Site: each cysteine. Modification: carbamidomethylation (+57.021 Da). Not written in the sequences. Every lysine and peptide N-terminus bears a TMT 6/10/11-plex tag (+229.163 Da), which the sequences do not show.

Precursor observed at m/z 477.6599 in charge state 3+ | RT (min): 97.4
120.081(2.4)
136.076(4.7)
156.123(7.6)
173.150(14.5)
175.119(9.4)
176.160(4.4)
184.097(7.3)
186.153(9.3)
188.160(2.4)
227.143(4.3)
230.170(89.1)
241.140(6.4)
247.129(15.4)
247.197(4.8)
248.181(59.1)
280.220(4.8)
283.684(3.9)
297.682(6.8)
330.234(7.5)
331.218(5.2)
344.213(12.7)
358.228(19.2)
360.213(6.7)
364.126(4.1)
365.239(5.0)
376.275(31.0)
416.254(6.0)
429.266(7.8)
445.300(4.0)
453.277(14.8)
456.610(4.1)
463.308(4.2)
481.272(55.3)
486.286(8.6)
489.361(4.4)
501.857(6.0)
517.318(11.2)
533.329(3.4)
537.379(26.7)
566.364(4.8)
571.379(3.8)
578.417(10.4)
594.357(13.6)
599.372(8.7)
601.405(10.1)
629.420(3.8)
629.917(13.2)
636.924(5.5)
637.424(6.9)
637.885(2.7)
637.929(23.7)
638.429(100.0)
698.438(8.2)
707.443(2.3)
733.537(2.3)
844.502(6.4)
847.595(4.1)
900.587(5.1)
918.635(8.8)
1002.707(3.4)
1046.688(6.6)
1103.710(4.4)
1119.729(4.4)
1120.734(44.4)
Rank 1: QAGLVKK (confidence 0.99)
PTMs: only the fixed ones
Calculated mass: 1429.9589 Da
Error: -0.7 ppm
Share of listed intensity explained: 27%
Precursor neutral mass: 1429.958 Da
Order not shown by the fragments: none
Peak identities:
whole tag 230.170
y1 376.275
y6(2+) 537.379
b1 358.228
b4 599.372
b3 486.286
b5 698.438
b2 429.266
a1 330.234
y5(2+) 501.857
a4 571.379
y5 1002.707
y2 733.537

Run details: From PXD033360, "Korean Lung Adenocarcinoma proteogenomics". The sample was obtained from Homo sapiens. Experimental condition: material: lung tissue; clinical group: never-smoker lung adenocarcinoma without EGFR or ALK alteration; extract: tryptic peptides, high-pH reversed-phase fraction, global proteome; fraction: 23. Digestion enzyme: trypsin. MS instrument: Q Exactive | fragmentation: HCD.